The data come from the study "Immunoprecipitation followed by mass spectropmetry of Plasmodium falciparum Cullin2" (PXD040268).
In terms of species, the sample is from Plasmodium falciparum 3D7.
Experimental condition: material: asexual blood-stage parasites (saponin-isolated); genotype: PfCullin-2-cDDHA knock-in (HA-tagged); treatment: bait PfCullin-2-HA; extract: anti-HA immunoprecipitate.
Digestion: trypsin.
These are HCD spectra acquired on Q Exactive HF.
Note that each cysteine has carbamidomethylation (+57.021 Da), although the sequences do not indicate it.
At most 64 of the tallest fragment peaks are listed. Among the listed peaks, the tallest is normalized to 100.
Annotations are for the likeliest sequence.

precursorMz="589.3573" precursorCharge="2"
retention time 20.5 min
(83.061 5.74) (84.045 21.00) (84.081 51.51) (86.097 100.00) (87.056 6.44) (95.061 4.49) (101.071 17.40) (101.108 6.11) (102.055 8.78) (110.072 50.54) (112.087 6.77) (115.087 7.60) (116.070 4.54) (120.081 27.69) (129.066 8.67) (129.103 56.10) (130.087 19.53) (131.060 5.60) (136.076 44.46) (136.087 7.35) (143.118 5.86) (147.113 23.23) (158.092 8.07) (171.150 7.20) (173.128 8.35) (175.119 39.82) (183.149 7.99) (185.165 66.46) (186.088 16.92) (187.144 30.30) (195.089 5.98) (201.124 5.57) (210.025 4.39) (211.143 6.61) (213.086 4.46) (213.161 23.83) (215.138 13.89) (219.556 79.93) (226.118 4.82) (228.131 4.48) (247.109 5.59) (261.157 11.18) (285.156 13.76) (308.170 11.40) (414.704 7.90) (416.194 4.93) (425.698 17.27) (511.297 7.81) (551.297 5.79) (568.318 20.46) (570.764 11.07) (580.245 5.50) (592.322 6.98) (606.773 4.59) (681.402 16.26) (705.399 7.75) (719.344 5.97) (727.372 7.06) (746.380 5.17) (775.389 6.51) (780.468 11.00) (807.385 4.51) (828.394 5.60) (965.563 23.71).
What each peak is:
ion	m/z
y1	147.11
y2	261.16
y4	511.30
y5	568.32
y6	681.40
y7	780.47
y9	965.56
b2	213.16
y1-H2O	129.10
y1-NH3	130.09
y5-NH3	551.30
a2	185.17
int. VGQ	285.16
int. IGH	308.17
imm. Q-NH3	84.05
imm. K-NH3	84.08
imm. L/I	86.10
imm. N	87.06
imm. Q	101.07
imm. K	101.11
imm. H	110.07
Ranked matches:
1) LVGQVIGHLNK	firm
Theoretical neutral mass: 1176.6979 Da
Mass error: +1.8 ppm
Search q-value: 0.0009
Observed mass: 1176.700 Da
Residues whose order the peaks leave open: L1-V2, G3-Q4, H8-L9